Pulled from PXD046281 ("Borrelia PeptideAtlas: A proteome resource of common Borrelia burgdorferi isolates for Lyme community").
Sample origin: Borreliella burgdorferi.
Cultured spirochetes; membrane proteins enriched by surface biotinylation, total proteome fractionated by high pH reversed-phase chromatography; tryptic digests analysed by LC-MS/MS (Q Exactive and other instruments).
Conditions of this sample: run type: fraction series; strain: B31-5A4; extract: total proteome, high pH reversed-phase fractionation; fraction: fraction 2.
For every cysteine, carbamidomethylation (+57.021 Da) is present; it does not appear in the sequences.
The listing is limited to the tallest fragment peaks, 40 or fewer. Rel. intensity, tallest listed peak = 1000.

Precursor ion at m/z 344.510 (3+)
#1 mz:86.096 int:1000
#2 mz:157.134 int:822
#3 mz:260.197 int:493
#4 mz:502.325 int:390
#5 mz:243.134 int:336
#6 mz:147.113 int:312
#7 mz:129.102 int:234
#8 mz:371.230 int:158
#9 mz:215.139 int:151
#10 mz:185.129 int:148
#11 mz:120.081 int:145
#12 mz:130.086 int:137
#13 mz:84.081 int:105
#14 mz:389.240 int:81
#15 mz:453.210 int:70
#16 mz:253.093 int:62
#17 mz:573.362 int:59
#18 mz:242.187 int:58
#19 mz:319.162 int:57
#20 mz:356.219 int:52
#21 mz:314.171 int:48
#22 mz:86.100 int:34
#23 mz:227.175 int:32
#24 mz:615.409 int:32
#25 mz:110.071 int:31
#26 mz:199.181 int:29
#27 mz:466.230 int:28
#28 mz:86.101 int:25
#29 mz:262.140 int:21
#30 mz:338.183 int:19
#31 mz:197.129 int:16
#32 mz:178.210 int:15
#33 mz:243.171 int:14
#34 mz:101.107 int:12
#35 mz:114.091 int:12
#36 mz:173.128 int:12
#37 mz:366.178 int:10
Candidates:
* IELN(+0.98)GN(+0.98)EIK - 0.85
Mods: deamidation on N4 and deamidation on N6; Chemical formula: C44H74N10O18; Calculated mass: 1030.5183 Da; Matched intensity: 60%; Backbone bonds with an ion: 5 of 8; Precursor neutral mass: 1030.508 Da
Identified fragments: imm. K-NH3 (84.081); imm. L/I (86.096); imm. K (101.107); y1-H2O (129.102); y1-NH3 (130.086); y1 (147.113); a2 (215.139); y2-H2O (242.187); b2 (243.134); y2-NH3 (243.171); y2 (260.197); b3 (356.219); y3-H2O (371.230); y3 (389.240)